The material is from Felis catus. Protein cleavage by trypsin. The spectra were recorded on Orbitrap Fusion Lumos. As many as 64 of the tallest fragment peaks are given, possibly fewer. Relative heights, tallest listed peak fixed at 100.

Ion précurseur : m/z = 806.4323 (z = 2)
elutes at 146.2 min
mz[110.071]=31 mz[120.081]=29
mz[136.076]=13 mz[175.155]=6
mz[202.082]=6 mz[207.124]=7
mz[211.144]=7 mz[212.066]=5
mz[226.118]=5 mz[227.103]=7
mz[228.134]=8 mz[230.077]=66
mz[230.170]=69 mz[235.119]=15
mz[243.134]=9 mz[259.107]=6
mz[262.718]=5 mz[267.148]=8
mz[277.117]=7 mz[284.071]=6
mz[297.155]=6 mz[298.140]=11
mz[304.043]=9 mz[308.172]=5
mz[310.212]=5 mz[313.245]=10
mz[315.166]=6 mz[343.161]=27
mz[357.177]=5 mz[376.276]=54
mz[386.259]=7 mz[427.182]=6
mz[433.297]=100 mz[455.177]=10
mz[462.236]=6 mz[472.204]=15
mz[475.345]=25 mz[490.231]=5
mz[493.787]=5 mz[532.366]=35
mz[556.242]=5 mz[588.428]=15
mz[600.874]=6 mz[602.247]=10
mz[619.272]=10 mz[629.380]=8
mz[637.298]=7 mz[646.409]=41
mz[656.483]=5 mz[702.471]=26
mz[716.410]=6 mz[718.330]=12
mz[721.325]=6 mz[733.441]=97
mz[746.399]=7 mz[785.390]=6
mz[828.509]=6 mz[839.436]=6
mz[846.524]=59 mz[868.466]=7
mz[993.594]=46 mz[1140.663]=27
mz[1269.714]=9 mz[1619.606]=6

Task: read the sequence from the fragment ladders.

For the precursor at m/z 806.4323 in charge state 2+, the neutral mass is 1610.850 Da.

y-ion series, C-terminus onward, starting at 19.018 (water plus a proton):
y1 376.276: +357.258 = K(+229.16)
y2 433.297: +57.021 = G
y3 532.366: +99.069 = V
y4 646.409: +114.043 = N
y5 733.441: +87.032 = S
y6 846.524: +113.083 = L/I
y7 993.594: +147.070 = F
y8 1140.663: +147.069 = F
y9 1269.714: +129.051 = E
Between the last y ion and the whole peptide (MH+): 342.14 = residues left unassigned

b fragments, read from the N-terminus, starting with one proton (1.007):
b2 230.077: +229.070 = a gap that may be D + N (this step gives no order)
b3 343.161: +113.084 = L/I
b4 472.204: +129.043 = E
b5 619.272: +147.068 = F

From these steps alone: <229.070>LEFFLSNVGK[TMT6plex]. L is written for L/I.

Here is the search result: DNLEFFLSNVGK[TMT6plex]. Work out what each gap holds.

229.070: DN, 229.070 by calculation
The whole peptide comes to 1610.851 Da, against 1610.850 measured.

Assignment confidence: 0.99
Peak assignments: Imm-F 120.081; a2 202.082; b2-H2O 212.066; internal NL 228.134; b2 230.077; cleaved tag 230.170; internal LE 243.134; internal EF-H2O 259.107; internal EF 277.117; a3 315.166; b3 343.161; internal NLE 357.177; y1 376.276; y2 433.297; b4-NH3 455.177; internal FLSN 462.236; b4 472.204; y3 532.366; b5-NH3 602.247; b5 619.272; y4-NH3 629.380; y4 646.409; y5-NH3 716.410; y5 733.441; y6-H2O 828.509; y6 846.524; y7 993.594; y8 1140.663; y9 1269.714